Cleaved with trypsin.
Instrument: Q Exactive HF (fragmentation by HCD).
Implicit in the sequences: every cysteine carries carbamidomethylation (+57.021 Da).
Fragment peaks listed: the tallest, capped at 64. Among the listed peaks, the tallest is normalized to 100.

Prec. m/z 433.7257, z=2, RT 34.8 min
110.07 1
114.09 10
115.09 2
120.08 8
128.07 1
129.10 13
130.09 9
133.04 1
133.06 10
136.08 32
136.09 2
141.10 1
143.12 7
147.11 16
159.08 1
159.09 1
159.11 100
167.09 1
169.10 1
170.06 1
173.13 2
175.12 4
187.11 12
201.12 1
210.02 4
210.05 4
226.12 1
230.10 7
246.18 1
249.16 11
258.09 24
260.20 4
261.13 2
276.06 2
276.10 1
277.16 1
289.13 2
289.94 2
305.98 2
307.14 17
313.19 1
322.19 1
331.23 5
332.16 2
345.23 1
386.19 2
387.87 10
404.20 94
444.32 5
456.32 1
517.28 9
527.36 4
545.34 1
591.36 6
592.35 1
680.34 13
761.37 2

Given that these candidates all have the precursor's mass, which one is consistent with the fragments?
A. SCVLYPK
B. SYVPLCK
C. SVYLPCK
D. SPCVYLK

C fits best. The matched b and y ions number 1 for A, 3 for B, 6 for C and 2 for D.

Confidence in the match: very strong, 99%
Peak labels:
- 159.11: a2
- 404.20: y3
- 136.08: Imm-Y
- 258.09: PC internal
- 307.14: y2
- 147.11: y1
- 680.34: y5
- 129.10: y1-H2O
- 187.11: b2
- 249.16: YL-CO internal
- 517.28: y4
- 130.09: y1-NH3
- 230.10: PC-CO internal
- 332.16: b3-H2O
- 289.13: y2-H2O
- 386.19: y3-H2O
- 277.16: YL internal
- 169.10: b2-H2O
- 133.04: Imm-C(cam)